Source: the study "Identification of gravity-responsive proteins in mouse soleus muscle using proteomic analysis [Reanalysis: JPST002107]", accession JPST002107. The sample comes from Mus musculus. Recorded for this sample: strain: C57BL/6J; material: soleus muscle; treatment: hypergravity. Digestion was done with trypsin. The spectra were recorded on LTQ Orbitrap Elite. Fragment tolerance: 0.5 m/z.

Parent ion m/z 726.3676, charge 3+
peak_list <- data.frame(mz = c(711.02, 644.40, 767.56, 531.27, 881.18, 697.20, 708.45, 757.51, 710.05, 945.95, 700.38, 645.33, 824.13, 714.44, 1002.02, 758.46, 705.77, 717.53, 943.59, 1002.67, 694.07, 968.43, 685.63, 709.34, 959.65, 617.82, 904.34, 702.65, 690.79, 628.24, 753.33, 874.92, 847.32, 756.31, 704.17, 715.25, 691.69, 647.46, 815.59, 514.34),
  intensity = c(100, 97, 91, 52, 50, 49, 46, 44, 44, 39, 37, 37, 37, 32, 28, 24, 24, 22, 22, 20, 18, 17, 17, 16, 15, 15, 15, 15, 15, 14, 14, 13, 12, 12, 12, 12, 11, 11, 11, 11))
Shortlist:
1. LEQAE[+57.0215]KGYEEWLLNEIR (prob. 25%)
2. [+57.0215]-LEQAEKGYEEWLLNEIR (prob. 20%)
3. LEQAEK[+57.0215]GYEEWLLNEIR (prob. 10%)
4. LEQAEKGYEE[+57.0215]WLLNEIR (prob. 5%)
Precursor neutral mass: 2176.081 Da
Peaks accounted for for the first candidate: 514.34 [y4-NH3], 531.27 [y4], 617.82 [b10++], 628.24 [b5], 644.40 [y5], 645.33 [y5 isotope], 711.02 [b11++], 756.31 [b6], 757.51 [y6], 758.46 [y6 isotope], 767.56 [b12++], 824.13 [b13++], 881.18 [b14++], 904.34 [y14++], 943.59 [y7], 945.95 [b15++], 968.43 [y15++], 1002.02 [b16++]